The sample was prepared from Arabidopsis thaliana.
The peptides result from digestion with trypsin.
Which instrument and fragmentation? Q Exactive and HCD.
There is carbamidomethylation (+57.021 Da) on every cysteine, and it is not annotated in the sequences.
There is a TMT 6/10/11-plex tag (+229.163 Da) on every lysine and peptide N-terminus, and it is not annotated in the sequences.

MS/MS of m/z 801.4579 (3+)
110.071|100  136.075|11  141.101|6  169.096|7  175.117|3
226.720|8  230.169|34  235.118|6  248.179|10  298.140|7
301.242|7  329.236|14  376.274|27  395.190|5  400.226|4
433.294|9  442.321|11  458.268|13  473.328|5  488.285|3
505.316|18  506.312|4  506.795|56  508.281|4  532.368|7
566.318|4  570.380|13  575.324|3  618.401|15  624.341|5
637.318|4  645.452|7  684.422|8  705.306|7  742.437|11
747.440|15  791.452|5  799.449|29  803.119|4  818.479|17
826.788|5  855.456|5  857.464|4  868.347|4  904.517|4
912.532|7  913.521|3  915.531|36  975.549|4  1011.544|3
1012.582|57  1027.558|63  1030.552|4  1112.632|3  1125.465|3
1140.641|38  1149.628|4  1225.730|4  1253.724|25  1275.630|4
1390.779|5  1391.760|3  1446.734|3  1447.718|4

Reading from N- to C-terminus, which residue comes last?
Lysine [K].

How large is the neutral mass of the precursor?
2401.352 Da. Working: subtract the proton mass 1.00728 from the m/z, then multiply by 3.

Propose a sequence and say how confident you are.
VLQNDIDLLHPPAELEK - 99%

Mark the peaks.
  110.071 immonium H
  1027.558 b7
  1012.582 y7
  506.795 y7^2+
  1140.641 b8
  915.531 y6
  230.169 tag ion
  799.449 b5
  376.274 y1
  1253.724 b9
  505.316 y2
  818.479 y5
  618.401 y3
  747.440 y4
  329.236 b1
  570.380 b3
  458.268 y6^2+
  442.321 b2
  684.422 b4
  298.140 internal PAE
  169.096 internal PA
  301.242 a1
  912.532 b6
  235.118 internal HP
  141.101 internal PA-CO
  395.190 internal PPAE
  1390.779 b10
  566.318 y8-H2O^2+
  1225.730 a9
  506.312 y2 isotope
  508.281 internal PPAEL
  637.318 internal PPAELE
  913.521 b6 isotope
  1112.632 a8
  1391.760 b10 isotope
  488.285 y2-NH3
  575.324 y8^2+

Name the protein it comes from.
40S ribosomal protein S27 (AXX17_At5g46440, A0A178UDN6), residues 2 to 18.

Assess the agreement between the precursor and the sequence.
Taking 801.4614 as the calculated m/z, the error equals -4.3 ppm.

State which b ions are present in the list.
b1, b2, b3, b4, b5, b6, b7, b8, b9 and b10.

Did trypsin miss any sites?
It has none.